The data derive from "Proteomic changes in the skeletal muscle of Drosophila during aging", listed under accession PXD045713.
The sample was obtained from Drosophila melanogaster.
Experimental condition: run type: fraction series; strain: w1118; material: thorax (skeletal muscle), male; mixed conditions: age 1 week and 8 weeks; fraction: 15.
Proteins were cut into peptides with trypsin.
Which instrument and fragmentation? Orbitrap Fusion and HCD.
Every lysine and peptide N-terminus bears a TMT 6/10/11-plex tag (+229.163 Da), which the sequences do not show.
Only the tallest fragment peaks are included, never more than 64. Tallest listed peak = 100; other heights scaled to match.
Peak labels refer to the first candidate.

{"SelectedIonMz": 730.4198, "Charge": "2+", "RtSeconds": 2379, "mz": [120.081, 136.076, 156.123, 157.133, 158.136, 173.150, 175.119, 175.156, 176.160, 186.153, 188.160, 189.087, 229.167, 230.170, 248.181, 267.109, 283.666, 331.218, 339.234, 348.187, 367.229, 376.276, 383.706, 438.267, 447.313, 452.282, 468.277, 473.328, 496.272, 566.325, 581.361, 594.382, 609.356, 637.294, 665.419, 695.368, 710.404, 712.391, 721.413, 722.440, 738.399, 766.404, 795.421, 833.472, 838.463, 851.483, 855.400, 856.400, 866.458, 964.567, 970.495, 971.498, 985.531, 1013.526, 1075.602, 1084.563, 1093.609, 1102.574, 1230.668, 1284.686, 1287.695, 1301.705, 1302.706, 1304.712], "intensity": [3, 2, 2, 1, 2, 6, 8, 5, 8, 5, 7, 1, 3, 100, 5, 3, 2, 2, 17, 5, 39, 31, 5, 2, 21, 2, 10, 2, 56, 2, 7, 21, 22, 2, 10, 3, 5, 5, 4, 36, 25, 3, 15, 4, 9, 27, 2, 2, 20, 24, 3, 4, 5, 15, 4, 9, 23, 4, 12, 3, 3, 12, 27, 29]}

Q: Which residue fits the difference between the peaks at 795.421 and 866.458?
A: Gap: 71.037 | Match: alanine (A) | Residue mass: 71.037

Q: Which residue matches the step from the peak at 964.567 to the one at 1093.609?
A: Observed 129.042, residue mass 129.043, matched to glutamate (E).

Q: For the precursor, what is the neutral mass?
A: Take the m/z, subtract 1.00728, multiply what remains by 2, and you get 1458.825 Da.

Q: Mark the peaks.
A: y1 376.28 | y2 447.31 | y3 594.38 | y4 665.42 | y5 722.44 | y6 851.48 | y7 964.57 | y8 1093.61 | b1 367.23 | b2 496.27 | b3 609.36 | b4 738.40 | b5 795.42 | b6 866.46 | b7 1013.53 | b8 1084.56 | y6-H2O 833.47 | y8-H2O 1075.60 | a1 339.23 | a2 468.28 | a3 581.36 | a4 710.40 | a6 838.46 | a7 985.53 | p-H2O++ 721.41 | immonium F 120.08 | cleaved tag 230.17

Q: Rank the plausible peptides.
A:
1. HEIEGAFAK (prob. 0.99)

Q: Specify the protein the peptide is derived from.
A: RNA-binding protein 1 (Rbp1, Q02427), residues 25 to 33; it is shared, with other genes numbering 2.